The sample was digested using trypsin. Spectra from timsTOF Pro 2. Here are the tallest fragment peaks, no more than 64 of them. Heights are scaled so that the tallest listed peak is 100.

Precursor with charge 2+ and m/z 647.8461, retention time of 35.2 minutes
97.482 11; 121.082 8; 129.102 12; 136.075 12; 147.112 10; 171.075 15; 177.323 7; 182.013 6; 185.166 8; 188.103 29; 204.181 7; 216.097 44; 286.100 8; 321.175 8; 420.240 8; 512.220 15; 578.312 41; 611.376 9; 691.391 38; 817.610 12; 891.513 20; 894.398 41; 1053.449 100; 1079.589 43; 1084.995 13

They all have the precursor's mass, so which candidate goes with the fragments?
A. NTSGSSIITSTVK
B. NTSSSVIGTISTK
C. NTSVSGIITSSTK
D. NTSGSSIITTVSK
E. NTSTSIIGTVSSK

NTSTSIIGTVSSK, choice E. Matching the b and y ions to the spectrum gives 3 for A, 3 for B, 3 for C, 3 for D and 8 for E.

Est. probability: 99%
Assigned peaks: {"129.102": "y1-H2O", "147.112": "y1", "188.103": "a2", "216.097": "b2", "286.100": "b3-NH3", "321.175": "y3", "420.240": "y4", "578.312": "y6", "691.391": "y7", "891.513": "y9", "1079.589": "y11"}